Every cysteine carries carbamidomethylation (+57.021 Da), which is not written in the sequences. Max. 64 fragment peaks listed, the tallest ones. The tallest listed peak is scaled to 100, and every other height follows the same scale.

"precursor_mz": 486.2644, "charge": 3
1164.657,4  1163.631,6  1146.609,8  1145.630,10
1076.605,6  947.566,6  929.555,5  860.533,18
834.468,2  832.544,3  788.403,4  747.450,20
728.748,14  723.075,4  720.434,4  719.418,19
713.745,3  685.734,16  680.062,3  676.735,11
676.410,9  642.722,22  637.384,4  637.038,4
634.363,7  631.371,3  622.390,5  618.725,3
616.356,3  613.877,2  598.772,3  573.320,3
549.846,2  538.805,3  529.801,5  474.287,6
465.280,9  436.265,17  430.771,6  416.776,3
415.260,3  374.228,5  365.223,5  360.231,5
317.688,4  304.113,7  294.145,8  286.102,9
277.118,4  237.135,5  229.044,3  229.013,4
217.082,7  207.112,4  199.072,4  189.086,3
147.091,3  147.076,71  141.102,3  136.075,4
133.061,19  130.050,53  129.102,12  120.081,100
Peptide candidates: {"KGIHPTIISESFQ": "confident, 99%"}
Chemical formula: C66H105N17O20; Calculated mass: 1455.7722 Da; Cleavages seen: 8 of 12; Source protein: T-complex protein 1 subunit delta (CCT4, P50991); Location: 126-138; Protein's organism: Homo sapiens; Observed mass: 1455.771 Da; Stretches of unproven order: K1-H4, P5-T6
Matched peaks: {"120.081": "immonium F", "130.050": "y1-NH3", "141.102": "b3-H2O++", "147.076": "y1", "189.086": "internal-SE-CO", "199.072": "internal-SE-H2O", "217.082": "internal-SE", "277.118": "y2-NH3", "286.102": "internal-SES-H2O", "294.145": "y2", "304.113": "internal-SES", "317.688": "b6++", "365.223": "b7-H2O++", "374.228": "b7++", "430.771": "b8++", "436.265": "b4", "465.280": "b9-H2O++", "474.287": "b9++", "529.801": "b10-H2O++", "538.805": "b10++", "573.320": "b11-H2O++", "616.356": "b6-H2O", "634.363": "b6", "747.450": "b7", "832.544": "a8", "860.533": "b8", "929.555": "b9-H2O", "947.566": "b9", "1076.605": "b10", "1145.630": "b11-H2O", "1146.609": "b11-NH3", "1163.631": "b11"}

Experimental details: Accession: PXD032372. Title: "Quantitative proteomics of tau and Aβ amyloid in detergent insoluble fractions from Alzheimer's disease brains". Sample species: Homo sapiens. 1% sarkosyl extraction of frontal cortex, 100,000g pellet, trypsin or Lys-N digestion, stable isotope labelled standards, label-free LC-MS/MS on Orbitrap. The sample: material: frontal cortex; clinical group: Alzheimer's disease. Protein cleavage by Lys-N. Precursors were fragmented using HCD; instrument: Orbitrap Eclipse.